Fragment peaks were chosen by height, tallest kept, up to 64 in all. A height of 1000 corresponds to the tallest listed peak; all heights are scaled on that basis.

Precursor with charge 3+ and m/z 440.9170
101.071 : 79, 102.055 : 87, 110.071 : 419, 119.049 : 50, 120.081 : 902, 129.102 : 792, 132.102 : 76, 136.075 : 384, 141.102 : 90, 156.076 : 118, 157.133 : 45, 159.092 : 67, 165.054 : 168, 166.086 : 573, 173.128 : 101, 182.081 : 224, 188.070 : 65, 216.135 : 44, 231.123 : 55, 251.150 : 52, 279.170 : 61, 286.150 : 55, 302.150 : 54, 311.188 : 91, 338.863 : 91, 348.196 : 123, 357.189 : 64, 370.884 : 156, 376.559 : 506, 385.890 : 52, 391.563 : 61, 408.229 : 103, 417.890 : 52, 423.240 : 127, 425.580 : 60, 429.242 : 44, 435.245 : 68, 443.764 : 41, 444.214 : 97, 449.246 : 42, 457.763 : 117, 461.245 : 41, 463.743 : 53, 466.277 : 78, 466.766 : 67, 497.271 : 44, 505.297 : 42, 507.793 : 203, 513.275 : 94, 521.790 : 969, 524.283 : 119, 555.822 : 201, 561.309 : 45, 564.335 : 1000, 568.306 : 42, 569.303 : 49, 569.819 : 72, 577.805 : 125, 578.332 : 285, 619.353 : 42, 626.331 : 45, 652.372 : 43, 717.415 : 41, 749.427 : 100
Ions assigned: 166.086 -> y1+ +F | 279.170 -> y2+ +L | 749.427 -> y6+ | 286.150 -> b2+ +RE | 357.189 -> b3+ +A | 444.214 -> b4+ +S | 408.229 -> b7++ +KSR | 457.763 -> b8++ +V | 521.790 -> b9++ +Q | 578.332 -> b10++ +L | 449.246 -> b8-NH3++ | 513.275 -> b9-NH3++ | 569.819 -> b10-NH3++ | 435.245 -> p-NH3+++ | 101.071 -> imm Q | 102.055 -> imm E | 120.081 -> imm F
Candidate peptides:
1. REASKSRVQLF | 0.99
PTMs: none; Chemical formula: C57H97N19O17; Error: -1.4 ppm; Bonds covered: 8 of 10; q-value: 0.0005; Source protein: Deoxynucleoside triphosphate triphosphohydrolase SAMHD1 (SAMHD1, Q9Y3Z3); Organism: Homo sapiens; Precursor neutral mass: 1319.729 Da

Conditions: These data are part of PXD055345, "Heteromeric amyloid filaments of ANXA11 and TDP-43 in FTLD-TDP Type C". The specimen is from Homo sapiens. Conditions of this sample: material: prefrontal cortex, sarkosyl-insoluble filament extract; clinical group: FTLD-TDP type C; extract: sarkosyl-insoluble, chymotrypsin digest; fraction: 4. Proteins were subjected to digestion with chymotrypsin. Instrument: Q Exactive Plus, HCD.